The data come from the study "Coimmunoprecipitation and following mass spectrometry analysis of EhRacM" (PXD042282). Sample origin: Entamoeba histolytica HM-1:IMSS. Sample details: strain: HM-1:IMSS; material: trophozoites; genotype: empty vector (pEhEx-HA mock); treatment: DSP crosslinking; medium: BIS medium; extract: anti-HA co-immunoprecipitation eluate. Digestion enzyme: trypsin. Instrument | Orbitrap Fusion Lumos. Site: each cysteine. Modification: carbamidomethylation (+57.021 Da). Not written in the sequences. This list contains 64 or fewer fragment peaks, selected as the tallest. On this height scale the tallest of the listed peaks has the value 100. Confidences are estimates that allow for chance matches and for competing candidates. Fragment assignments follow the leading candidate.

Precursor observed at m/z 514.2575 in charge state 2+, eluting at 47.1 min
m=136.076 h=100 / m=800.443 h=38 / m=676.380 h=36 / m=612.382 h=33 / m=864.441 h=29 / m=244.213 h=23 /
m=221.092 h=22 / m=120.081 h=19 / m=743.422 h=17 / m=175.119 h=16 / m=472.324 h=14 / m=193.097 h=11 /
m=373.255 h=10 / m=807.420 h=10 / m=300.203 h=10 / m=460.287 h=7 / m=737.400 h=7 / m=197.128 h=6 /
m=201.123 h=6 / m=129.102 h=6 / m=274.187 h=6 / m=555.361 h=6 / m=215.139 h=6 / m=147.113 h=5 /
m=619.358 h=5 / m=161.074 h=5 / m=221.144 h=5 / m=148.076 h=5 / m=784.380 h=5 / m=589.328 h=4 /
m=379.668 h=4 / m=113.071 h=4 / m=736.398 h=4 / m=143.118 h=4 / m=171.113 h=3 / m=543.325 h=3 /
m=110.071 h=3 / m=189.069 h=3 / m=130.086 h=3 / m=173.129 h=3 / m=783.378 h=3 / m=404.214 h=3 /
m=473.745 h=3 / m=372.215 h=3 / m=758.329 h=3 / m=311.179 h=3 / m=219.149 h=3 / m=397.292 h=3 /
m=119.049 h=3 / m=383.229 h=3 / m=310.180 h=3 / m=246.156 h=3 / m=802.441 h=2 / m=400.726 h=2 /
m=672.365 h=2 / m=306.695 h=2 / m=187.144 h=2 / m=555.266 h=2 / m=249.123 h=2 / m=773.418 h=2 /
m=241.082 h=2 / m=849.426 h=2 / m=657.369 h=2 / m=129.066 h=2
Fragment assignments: {"136.076": "imm(Y)", "800.443": "y8-CH4SO", "676.380": "y6", "612.382": "y6-CH4SO", "864.441": "y8", "221.092": "b2", "743.422": "y7-CH4SO", "175.119": "y1", "472.324": "y4", "193.097": "a2", "373.255": "y3", "807.420": "y7", "274.187": "y2", "555.361": "y5-CH4SO", "619.358": "y5", "161.074": "int. GM-CO", "189.069": "int. GM", "404.214": "y7 2+", "372.215": "y7-CH4SO 2+", "310.180": "y5 2+"}
Candidate sequences: {"YGMGM[Oxidation]VVVR": "99%"}
Modified residues: oxidation on M5; Formula: C44H74N12O12S2; Bond coverage: 8 of 8; Observed mass: 1026.500 Da; Order not fixed by the main ion series: none